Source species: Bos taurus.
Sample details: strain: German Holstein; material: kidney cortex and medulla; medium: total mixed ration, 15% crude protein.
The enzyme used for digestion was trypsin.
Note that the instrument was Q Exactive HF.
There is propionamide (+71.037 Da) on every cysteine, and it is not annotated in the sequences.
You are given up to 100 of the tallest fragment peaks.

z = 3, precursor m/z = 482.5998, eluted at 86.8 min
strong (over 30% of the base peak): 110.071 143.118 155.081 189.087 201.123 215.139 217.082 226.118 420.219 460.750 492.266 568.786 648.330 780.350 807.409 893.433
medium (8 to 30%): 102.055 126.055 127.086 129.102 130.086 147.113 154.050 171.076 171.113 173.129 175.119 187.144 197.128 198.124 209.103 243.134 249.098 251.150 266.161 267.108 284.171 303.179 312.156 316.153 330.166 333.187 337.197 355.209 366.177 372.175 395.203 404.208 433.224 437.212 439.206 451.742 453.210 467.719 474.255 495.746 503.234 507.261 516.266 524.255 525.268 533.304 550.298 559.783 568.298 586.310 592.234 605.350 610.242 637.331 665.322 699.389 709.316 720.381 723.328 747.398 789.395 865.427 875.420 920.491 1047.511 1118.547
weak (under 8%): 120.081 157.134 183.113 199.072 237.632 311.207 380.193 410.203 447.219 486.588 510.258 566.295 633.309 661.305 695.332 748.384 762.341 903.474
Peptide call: TLLEEIVDISSAR (99%)
Modified residues: none
Formula: C62H108N16O23
Monoisotopic mass: 1444.7773 Da
Precursor mass error: +0.2 ppm
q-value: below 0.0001
Species: Bos taurus
Observed mass: 1444.778 Da
Stretches of unproven order: T1-L2, S11-A12
Fragment assignments:
y4: 420.219
y6: 648.330
b2: 215.139
y5: 533.304
a2: 187.144
imm E: 102.055
b5: 586.310
y10++: 559.783
b2-H2O: 197.128
y1: 175.119
y3: 333.187
b6: 699.389
y7: 747.398
b5-H2O: 568.298
y6-NH3++: 316.153